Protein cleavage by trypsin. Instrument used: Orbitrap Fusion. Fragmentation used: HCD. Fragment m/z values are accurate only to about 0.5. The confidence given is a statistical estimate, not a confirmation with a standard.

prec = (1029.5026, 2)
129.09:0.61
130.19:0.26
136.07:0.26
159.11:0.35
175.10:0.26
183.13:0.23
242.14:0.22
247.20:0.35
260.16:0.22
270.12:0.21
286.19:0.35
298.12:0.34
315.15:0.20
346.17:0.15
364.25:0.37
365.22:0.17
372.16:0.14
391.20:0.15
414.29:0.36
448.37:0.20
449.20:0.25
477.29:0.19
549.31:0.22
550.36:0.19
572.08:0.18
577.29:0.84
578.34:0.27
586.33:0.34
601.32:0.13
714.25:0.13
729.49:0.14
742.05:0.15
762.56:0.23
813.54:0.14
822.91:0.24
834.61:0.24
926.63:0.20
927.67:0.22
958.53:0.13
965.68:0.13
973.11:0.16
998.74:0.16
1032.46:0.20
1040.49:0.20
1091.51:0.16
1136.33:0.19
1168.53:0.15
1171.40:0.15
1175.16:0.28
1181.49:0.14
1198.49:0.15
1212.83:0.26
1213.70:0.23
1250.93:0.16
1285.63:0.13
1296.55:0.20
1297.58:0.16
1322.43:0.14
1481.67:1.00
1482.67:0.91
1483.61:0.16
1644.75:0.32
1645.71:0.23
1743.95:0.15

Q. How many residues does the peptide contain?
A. Length: 16 residues.

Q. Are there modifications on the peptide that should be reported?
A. No, nothing to report.

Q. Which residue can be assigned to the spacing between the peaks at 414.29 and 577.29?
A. The gap comes to 163.00. The residue that fits is tyrosine (Y), residue mass 163.06.

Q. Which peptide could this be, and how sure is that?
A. KWVYPSEQMFWNAMLK (0.99)

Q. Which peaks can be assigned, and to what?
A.
260.16  y2
391.20  y3
1040.49  y8
1168.53  y9
1297.58  y10
1481.67  y12
1644.75  y13
822.91  y13++
1743.95  y14
965.68  y15++
315.15  b2
414.29  b3
577.29  b4
1296.55  b10
834.61  b13++
129.09  y1-H2O
242.14  y2-H2O
298.12  b2-NH3
549.31  a4
136.07  imm Y
159.11  imm W
578.34  b4 13C
1645.71  y13 13C